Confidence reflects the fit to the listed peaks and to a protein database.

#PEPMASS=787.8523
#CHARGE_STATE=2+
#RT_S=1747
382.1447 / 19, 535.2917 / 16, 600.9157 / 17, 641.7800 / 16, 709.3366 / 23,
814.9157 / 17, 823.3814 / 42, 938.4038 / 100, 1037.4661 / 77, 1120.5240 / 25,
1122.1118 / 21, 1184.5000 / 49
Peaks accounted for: y5 = 535.2917, y6 = 709.3366, y7 = 823.3814, y8 = 938.4038, y9 = 1037.4661, y10 = 1184.5000, internal-SFM(ox) = 382.1447
Proposed sequence: GVSFM(ox)VDNC(pam)STTAR (40%)
Measured neutral mass: 1573.690 Da

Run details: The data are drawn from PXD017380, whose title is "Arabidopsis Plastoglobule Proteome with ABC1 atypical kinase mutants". This sample is of Arabidopsis thaliana origin. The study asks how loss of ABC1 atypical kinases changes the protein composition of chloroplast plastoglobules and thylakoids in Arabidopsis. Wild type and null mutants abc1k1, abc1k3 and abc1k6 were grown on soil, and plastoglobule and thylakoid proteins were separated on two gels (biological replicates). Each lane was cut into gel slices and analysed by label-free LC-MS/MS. The sample: strain: Col-0; time: 2.5 weeks growth; medium: soil, 16 hour photoperiod. The digest was prepared with trypsin. The instrument in this experiment was Q Exactive.